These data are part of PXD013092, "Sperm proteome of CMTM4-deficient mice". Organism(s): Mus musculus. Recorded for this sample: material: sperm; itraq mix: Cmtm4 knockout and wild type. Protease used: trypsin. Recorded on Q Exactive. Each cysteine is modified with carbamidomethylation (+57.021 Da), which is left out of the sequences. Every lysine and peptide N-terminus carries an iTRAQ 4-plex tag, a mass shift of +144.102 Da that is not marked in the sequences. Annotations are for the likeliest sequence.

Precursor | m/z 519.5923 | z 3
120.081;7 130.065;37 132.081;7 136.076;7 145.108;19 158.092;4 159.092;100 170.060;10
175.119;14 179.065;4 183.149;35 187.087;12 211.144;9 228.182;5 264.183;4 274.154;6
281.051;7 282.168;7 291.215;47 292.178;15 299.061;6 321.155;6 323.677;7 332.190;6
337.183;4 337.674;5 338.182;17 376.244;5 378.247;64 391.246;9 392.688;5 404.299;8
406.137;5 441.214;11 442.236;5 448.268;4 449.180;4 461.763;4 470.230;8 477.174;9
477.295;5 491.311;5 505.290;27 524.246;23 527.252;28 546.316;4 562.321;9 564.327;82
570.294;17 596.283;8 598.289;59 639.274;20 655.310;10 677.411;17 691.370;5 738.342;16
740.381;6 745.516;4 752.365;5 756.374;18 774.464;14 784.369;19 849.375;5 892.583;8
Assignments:
120.08  imm. F
136.08  imm. Y
145.11  intact tag
158.09  y1-NH3
159.09  imm. W
175.12  y1
264.18  a1
292.18  b1
321.16  y2-NH3
338.18  y2
391.25  b2
477.30  a3
505.29  b3
524.25  y4
639.27  y5
691.37  b4
738.34  y6
849.38  y7-NH3
Best candidate: FVNWQVDGEYR, near certain
Modified residues: only the fixed ones
Calculated monoisotopic mass: 1555.7541 Da
Error: +0.6 ppm
Matched intensity: 31%
Bonds covered: 9 of 10
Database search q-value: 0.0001
Protein match: Mitochondrial import receptor subunit TOM40 homolog (Tomm40, Q9QYA2)
Protein positions: 185-195
Observed mass: 1555.755 Da
Stretches of unproven order: G8-E9